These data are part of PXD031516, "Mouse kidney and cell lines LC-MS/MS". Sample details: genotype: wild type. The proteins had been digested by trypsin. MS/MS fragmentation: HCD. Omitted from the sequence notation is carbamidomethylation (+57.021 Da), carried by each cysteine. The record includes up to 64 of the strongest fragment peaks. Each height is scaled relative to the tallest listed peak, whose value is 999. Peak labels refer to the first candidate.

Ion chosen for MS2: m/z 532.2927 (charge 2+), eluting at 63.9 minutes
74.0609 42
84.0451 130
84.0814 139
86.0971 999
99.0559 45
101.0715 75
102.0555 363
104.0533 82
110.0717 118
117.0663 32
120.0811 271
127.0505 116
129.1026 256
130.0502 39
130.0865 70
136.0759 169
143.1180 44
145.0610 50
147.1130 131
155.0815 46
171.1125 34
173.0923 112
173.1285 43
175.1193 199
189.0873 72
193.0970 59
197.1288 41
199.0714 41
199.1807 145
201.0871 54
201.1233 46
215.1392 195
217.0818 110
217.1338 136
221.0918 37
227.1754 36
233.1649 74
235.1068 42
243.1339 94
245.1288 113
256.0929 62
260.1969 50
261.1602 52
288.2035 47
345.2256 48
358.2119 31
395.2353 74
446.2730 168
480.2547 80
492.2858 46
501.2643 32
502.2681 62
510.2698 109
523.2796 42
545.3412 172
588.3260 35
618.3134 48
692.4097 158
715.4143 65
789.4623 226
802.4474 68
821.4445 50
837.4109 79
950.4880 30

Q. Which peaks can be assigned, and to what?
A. 147.1130 -> y1 +K; 260.1969 -> y2 +L; 492.2858 -> y4 +TM; 821.4445 -> y7 +ETV; 950.4880 -> y8 +E; 243.1339 -> b2 +LE; 129.1026 -> y1-H2O; 130.0865 -> y1-NH3; 215.1392 -> a2; 523.2796 -> precursor-H2O++; 74.0609 -> imm T; 84.0451 -> imm E-H2O; 84.0814 -> imm K-NH3; 86.0971 -> imm L/I; 102.0555 -> imm E; 104.0533 -> imm M

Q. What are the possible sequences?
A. LEETVTMLK
Posterior probability: 90%
Competing matches: -